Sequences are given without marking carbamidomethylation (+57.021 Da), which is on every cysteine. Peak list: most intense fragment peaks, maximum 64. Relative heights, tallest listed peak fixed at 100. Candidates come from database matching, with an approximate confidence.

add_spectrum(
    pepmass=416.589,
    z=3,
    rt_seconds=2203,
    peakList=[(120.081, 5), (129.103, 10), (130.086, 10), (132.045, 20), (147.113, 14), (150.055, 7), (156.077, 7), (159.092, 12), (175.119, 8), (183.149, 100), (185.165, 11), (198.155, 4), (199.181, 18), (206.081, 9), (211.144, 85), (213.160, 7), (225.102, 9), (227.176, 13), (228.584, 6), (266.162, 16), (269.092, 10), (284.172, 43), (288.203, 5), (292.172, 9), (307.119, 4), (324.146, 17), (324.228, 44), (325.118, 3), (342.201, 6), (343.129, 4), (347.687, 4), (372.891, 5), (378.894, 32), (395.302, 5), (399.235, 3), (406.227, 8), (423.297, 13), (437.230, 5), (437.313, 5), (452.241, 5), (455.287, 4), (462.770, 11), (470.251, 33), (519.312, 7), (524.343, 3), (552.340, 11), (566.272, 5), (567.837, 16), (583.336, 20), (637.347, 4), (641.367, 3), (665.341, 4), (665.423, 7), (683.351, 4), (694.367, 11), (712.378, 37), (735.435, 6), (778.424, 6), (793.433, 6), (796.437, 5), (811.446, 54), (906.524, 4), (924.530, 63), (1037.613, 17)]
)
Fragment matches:
mz,ion
129.103,y1-H2O
130.086,y1-NH3
147.113,y1
159.092,imm. W
183.149,a2
185.165,internal LV-CO
199.181,internal LL-CO
211.144,b2
213.160,internal LV
227.176,internal LL
266.162,y2-H2O
284.172,y2
292.172,y4²⁺
324.146,internal WH
324.228,b3
342.201,internal LVE
347.687,y5-H2O²⁺
378.894,y9³⁺
406.227,y6²⁺
423.297,internal PLLV
437.230,internal LWH
437.313,b4
452.241,y3-H2O
455.287,internal LLVE
462.770,y7²⁺
470.251,y3
519.312,y8²⁺
552.340,internal PLLVE
566.272,internal ELWH
567.837,y9²⁺
583.336,y4
665.423,b6
694.367,y5-H2O
712.378,y5
793.433,y6-H2O
811.446,y6
906.524,y7-H2O
924.530,y7
1037.613,y8
What it could be: {"IPLLVELWHK": "99%"}
Modified residues: none; Formula: C62H98N14O13; Monoisotopic mass: 1246.7438 Da; Share of listed intensity explained: 84%; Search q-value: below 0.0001; From protein: Centrosomal protein of 120 kDa (CEP120, Q8N960); Residues: 528-537; Organism: Homo sapiens; Observed mass: 1246.745 Da; Order not shown by the fragments: none

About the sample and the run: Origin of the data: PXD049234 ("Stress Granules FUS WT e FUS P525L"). Organism(s): Homo sapiens. Digestion protease: trypsin. Fragmentation by HCD; spectra measured on Orbitrap Exploris 480.